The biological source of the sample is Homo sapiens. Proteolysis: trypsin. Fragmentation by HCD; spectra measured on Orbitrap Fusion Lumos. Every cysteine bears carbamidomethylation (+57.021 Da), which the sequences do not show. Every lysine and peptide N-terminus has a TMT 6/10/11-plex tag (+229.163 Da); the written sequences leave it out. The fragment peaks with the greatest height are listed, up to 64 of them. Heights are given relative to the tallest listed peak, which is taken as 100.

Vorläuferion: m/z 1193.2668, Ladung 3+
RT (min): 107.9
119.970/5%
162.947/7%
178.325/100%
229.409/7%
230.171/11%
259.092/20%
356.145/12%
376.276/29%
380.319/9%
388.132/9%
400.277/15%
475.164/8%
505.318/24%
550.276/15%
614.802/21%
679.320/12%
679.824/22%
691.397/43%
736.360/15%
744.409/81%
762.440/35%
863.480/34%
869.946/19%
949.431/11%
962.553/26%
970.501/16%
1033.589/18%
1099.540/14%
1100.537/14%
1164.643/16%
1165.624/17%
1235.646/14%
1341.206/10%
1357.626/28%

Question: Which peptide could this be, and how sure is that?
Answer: AVTNEPEEEELATLSEEEIAMAVTAWEK, probability 0.99

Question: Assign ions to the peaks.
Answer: 744.41 [b5] | 691.40 [y3] | 762.44 [y4] | 863.48 [y5] | 376.28 [y1] | 1357.63 [b10] | 962.55 [y6] | 505.32 [y2] | 259.09 [int. EE] | 1033.59 [y7] | 970.50 [b7] | 1164.64 [y8] | 400.28 [b2] | 1235.65 [y9] | 1100.54 [b8 M+1] | 1099.54 [b8] | 356.15 [int. EPE] | 230.17 [whole tag] | 475.16 [int. SEEE]

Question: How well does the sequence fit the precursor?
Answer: Expected m/z 1193.2672; deviation -0.4 ppm.

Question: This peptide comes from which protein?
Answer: Methionine--tRNA ligase, cytoplasmic (MARS1, P56192), residues 215 to 242.